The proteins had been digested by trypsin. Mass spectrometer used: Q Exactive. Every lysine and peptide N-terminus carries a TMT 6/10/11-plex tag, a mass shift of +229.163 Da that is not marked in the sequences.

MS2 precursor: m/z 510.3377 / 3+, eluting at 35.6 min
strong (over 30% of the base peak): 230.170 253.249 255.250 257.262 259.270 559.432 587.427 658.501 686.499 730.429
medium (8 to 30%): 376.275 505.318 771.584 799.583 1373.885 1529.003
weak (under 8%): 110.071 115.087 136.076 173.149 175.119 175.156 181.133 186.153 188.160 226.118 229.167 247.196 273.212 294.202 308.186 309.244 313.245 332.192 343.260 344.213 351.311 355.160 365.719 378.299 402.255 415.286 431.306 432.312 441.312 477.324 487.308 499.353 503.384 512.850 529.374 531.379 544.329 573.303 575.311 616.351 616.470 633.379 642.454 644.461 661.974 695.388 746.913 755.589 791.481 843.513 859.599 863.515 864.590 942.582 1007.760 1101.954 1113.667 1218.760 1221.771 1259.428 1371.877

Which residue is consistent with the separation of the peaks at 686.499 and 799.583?
For a gap of 113.084, the match is leucine or isoleucine (L/I), with residue mass 113.084.

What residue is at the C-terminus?
K, lysine.

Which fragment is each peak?
376.28,y1
505.32,y2
633.38,y3
730.43,y4
365.72,y4^2+
843.51,y5
942.58,y6
587.43,b1
686.50,b2
799.58,b3
512.85,b5^2+
487.31,y2-18
616.35,y3-17
308.19,y3-18^2+
559.43,a1
658.50,a2
771.58,a3
1529.00,prec
355.16,internal-PQE
230.17,cleaved tag

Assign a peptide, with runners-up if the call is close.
{"KVLPQEK": "firm"}

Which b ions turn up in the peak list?
b1, b2, b3 and b5.

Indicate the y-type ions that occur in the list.
y1, y2, y3, y4, y5 and y6.